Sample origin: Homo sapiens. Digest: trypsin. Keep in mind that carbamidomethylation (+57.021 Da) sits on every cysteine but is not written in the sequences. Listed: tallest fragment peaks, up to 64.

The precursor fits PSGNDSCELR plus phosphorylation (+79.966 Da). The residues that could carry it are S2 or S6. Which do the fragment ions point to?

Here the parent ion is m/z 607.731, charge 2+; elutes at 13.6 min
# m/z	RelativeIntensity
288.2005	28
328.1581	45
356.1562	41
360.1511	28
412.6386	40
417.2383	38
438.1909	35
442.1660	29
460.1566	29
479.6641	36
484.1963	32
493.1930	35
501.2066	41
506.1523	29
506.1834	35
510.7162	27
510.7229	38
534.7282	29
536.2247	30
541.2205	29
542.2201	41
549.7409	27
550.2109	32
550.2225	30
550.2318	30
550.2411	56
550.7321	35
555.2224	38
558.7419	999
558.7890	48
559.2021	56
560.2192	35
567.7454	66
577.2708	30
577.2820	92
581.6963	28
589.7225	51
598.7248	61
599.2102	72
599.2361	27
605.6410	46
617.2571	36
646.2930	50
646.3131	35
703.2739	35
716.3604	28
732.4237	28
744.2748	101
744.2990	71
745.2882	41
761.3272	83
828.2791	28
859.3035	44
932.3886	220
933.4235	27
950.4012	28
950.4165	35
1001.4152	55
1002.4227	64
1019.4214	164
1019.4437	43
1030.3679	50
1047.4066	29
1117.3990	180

Supporting ion data: y5 at 744.2748, y6 at 859.3035 and y8 at 1030.3679. Fit: S6, not S2. The modification resides on S6; written in full, PSGNDS(ph)CELR.

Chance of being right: 99%
Ion assignments:
288.2005: y2
417.2383: y3
577.2708: y4
744.2748: y5
859.3035: y6
1030.3679: y8
1117.3990: y9
559.2021: y9++
356.1562: b4
646.2930: y5-H3PO4
761.3272: y6-H3PO4
438.1909: y7-H3PO4++
932.3886: y8-H3PO4
1019.4214: y9-H3PO4
558.7419: precursor-H3PO4++
598.7248: precursor-H2O++
599.2102: precursor-NH3++